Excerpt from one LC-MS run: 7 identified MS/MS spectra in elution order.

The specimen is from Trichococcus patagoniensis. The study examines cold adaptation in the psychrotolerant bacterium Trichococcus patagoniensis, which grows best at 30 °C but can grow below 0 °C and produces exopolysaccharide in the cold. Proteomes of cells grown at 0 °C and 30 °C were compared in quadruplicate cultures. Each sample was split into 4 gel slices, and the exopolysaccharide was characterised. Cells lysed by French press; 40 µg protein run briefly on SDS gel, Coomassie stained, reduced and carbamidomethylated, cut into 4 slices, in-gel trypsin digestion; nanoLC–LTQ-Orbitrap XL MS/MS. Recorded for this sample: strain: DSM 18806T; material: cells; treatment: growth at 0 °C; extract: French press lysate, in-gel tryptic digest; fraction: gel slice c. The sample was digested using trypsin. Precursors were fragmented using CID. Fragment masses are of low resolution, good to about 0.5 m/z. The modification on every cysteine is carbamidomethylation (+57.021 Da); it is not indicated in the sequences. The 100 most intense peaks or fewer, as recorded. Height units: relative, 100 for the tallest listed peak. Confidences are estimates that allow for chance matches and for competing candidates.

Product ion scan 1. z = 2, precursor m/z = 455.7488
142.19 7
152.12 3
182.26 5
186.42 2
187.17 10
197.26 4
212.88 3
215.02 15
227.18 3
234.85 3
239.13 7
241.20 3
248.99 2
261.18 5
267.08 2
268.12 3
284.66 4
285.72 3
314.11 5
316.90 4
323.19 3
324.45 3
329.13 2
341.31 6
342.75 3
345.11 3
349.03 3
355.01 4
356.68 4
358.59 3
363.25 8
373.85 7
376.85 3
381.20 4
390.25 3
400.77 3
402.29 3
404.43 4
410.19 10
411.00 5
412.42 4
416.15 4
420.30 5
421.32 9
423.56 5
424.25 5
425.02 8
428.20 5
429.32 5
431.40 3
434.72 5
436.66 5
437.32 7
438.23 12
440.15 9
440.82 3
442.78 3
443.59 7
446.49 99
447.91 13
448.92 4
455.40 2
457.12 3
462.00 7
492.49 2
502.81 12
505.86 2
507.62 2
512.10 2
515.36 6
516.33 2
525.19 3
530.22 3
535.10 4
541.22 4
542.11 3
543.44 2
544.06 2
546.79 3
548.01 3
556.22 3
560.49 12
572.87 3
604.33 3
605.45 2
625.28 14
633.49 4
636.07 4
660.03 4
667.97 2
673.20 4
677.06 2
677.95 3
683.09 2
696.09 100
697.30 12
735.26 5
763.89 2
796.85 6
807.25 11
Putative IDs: {"LTAYVSEK": "highly likely"}
Assigned peaks:
- y6, 696.09
- p-H2O++, 446.49
- b2, 215.02
- y5, 625.28
- a2, 187.17
- b5-H2O, 530.22
- b3-H2O, 268.12

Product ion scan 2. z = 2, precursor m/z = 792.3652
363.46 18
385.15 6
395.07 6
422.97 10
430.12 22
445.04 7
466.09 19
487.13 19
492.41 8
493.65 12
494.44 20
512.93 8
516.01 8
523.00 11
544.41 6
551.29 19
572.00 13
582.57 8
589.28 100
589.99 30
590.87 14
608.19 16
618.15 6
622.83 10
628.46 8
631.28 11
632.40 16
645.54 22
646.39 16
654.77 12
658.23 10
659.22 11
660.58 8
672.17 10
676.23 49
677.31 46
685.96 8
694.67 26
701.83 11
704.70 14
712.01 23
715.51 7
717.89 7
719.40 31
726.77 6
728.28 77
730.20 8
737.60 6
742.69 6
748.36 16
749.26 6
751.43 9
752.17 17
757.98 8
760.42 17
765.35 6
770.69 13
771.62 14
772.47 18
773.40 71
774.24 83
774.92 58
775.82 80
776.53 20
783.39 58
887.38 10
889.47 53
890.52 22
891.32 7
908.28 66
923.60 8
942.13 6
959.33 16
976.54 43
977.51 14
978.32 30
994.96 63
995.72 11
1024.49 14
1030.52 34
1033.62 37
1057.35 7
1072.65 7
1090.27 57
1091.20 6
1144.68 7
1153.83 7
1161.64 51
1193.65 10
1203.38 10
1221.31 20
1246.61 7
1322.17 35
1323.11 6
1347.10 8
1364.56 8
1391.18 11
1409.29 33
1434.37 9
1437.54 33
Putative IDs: {"GAFM(ox)AGGSVNSPETSR": "almost certain"}
Assigned peaks:
- y5, 589.28
- y14++, 728.28
- b10, 908.28
- p-H2O++, 783.39
- y11, 1090.27
- y8, 889.47
- y12, 1161.64
- y6, 676.23
- y9, 976.54
- y10, 1033.62
- b15, 1409.29
- b11-NH3, 978.32
- y8 isotope, 890.52
- b13, 1221.31
- b6, 551.29
- a5, 466.09
- b7, 608.19
- y9-NH3, 959.33
- y9 isotope, 977.51
- y13++, 654.77
- a6, 523.00
- y6-NH3, 659.22
- b13-H2O, 1203.38
- y6-H2O, 658.23
- b4, 422.97
- y8++, 445.04
- y11 isotope, 1091.20
- a4, 395.07

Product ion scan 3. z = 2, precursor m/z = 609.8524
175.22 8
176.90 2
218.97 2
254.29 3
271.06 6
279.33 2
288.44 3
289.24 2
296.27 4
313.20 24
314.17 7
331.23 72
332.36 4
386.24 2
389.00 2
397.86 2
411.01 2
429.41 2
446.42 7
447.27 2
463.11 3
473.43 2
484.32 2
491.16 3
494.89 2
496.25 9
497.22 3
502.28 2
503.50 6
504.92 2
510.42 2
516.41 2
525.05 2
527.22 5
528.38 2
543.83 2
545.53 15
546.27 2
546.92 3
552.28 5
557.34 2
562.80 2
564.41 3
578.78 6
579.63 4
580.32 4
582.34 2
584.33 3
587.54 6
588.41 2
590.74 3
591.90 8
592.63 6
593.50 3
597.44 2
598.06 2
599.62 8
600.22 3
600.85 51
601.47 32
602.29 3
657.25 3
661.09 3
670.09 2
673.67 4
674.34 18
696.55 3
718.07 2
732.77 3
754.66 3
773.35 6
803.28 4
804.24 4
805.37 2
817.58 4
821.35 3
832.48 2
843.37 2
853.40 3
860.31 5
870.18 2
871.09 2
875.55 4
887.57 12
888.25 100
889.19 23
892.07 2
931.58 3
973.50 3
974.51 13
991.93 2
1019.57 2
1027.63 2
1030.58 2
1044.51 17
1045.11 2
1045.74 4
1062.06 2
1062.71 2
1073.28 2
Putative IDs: {"KVVAFEVDRR": "almost certain"}
Assigned peaks:
- b8, 888.25
- y2, 331.23
- p-H2O++, 600.85
- y2-H2O, 313.20
- b8 isotope, 889.19
- y5 or b6, 674.34
- b9, 1044.51
- b5 or y4, 545.53
- y8-NH3, 974.51
- y8++, 496.25
- y1, 175.22
- b7, 773.35
- y6, 821.35
- y8-H2O, 973.50
- b9-NH3, 1027.63

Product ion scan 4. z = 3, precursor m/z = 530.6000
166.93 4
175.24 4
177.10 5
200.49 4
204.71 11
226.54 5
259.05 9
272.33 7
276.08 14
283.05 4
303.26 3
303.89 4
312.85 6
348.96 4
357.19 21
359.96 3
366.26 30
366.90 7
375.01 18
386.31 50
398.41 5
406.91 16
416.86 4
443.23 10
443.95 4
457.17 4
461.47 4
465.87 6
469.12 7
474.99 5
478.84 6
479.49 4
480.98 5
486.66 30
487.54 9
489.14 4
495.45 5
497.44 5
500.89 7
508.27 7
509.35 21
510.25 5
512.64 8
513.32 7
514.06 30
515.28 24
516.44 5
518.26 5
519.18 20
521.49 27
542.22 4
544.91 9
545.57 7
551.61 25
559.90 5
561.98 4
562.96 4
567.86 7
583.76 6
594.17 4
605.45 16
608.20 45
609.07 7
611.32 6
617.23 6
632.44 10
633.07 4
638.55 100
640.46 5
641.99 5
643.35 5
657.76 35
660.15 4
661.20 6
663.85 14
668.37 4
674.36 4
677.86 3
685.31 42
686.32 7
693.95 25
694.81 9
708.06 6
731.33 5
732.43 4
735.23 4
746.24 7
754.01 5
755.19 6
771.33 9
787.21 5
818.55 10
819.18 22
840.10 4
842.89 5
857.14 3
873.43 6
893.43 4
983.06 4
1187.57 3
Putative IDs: {"M(ox)QVLSEDPEIKER": "almost certain"}
Assigned peaks:
- y6++, 386.31
- y10++, 608.20
- y11++, 657.76
- b9-H2O++, 514.06
- y9++, 551.61
- b7, 819.18
- b3, 375.01
- b2, 276.08
- y6, 771.33
- b2-NH3, 259.05
- y8++, 508.27
- y5, 674.36

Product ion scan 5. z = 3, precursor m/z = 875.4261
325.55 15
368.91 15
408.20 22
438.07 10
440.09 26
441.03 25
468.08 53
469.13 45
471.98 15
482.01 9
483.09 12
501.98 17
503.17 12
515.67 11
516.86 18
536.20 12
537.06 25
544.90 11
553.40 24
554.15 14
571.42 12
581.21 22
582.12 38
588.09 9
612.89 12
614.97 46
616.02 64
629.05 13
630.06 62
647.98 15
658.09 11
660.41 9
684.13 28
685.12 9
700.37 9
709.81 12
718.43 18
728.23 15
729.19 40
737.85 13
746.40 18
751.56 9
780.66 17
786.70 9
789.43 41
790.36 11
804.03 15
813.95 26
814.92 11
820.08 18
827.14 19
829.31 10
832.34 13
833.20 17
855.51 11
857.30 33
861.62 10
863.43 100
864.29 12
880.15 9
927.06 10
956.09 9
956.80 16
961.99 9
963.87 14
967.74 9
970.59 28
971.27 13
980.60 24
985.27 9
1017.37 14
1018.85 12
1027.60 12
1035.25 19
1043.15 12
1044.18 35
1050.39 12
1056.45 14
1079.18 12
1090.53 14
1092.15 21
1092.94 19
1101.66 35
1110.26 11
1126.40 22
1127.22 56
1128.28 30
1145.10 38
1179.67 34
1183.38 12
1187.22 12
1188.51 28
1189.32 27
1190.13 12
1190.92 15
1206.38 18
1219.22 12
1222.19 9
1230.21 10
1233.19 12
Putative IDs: {"VNNIDLKDHSISVGLGNYFDSSTE": "almost certain"}
Assigned peaks:
- b21++, 1145.10
- b19++, 1044.18
- b20++, 1101.66
- b22-H2O++, 1179.67
- y16++, 857.30
- b18++, 970.59
- b22++, 1188.51
- y19++ or b19-H2O++, 1035.25
- b13++, 718.43
- y22++, 1206.38

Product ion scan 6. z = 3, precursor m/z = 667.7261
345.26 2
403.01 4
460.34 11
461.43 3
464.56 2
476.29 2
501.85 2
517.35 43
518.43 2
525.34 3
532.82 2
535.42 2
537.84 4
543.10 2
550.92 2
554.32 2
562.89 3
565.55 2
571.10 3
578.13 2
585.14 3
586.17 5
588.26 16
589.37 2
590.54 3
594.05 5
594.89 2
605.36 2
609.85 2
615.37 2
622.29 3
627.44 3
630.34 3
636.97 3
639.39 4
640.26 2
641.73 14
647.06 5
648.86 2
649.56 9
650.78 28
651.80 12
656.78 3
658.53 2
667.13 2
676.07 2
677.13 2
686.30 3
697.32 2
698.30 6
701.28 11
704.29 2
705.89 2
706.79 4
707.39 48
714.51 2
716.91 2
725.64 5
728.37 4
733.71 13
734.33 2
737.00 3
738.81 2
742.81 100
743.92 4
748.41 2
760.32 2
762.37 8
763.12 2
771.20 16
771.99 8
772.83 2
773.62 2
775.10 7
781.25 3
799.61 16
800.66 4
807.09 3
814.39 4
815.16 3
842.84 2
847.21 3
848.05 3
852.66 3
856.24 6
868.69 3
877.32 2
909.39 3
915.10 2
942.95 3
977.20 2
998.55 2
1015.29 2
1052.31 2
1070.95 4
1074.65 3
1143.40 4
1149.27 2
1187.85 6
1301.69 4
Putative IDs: {"TALSSFRTPIILLAGGLDR": "almost certain"}
Assigned peaks:
- b14++, 742.81
- b13++, 707.39
- y5, 517.35
- b12++, 650.78
- y6, 588.26
- y14++ or b15++, 771.20
- y4 or b5, 460.34
- y7, 701.28
- b15-H2O++ or y14-H2O++, 762.37
- b11, 1187.85
- b10, 1074.65
- y5 isotope, 518.43
- y9++, 464.56

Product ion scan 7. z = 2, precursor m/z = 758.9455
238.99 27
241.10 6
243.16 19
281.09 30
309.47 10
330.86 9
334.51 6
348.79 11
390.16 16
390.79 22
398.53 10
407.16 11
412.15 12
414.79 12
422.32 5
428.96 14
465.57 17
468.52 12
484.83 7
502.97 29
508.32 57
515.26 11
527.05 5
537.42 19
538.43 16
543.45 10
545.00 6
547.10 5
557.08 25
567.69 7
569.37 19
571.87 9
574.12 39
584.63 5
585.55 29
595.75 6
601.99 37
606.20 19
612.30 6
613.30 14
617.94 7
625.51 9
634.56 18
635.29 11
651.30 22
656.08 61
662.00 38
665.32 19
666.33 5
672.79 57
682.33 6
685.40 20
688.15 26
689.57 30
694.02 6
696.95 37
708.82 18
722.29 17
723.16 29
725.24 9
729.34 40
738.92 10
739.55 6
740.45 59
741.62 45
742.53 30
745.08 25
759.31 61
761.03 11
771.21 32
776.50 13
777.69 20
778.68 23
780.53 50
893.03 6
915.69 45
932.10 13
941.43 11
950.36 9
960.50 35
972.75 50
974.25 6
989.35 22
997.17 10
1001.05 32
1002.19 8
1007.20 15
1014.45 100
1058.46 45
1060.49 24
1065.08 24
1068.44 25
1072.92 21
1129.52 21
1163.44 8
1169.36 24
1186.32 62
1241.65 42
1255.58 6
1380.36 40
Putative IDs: {"FQNLVADITAIIAK": "almost certain"}
Assigned peaks:
- y10, 1014.45
- b11, 1186.32
- y9, 915.69
- y12, 1241.65
- y7, 729.34
- b5, 601.99
- b4, 502.97
- y13++, 685.40
- b3, 390.16
- y5, 515.26
- y3, 330.86
- a9, 974.25
- y12-H2O++, 612.30